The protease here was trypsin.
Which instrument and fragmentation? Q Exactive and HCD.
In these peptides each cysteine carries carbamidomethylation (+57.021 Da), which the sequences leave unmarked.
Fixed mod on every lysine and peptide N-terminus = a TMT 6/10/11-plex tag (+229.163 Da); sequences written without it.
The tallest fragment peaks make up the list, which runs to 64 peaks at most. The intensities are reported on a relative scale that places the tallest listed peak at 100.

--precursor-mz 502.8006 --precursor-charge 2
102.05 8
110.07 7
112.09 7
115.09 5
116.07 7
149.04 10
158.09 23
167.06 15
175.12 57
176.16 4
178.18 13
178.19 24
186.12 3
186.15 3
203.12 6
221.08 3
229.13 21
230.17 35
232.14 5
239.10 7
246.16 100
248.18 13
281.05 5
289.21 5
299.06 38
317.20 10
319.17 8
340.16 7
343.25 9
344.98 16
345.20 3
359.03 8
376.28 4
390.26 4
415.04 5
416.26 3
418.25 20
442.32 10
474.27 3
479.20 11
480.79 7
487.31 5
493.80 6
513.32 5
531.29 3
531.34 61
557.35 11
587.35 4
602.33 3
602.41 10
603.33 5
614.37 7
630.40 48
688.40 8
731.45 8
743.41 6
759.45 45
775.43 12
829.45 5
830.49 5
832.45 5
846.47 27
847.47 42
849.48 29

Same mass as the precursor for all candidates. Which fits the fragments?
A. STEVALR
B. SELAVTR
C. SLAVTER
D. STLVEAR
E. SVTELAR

D, STLVEAR.

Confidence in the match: very high, 98%
Peak identities: {"102.05": "imm(E)", "112.09": "imm(R-17)", "158.09": "y1-17", "175.12": "y1", "229.13": "y2-17", "230.17": "tag ion", "246.16": "y2", "289.21": "a1", "317.20": "b1", "390.26": "a2", "418.25": "b2", "474.27": "y4", "493.80": "precursor-18(2+)", "513.32": "b3-18", "531.34": "b3", "587.35": "y5", "602.41": "a4", "630.40": "b4", "688.40": "y6", "731.45": "a5", "759.45": "b5", "830.49": "b6"}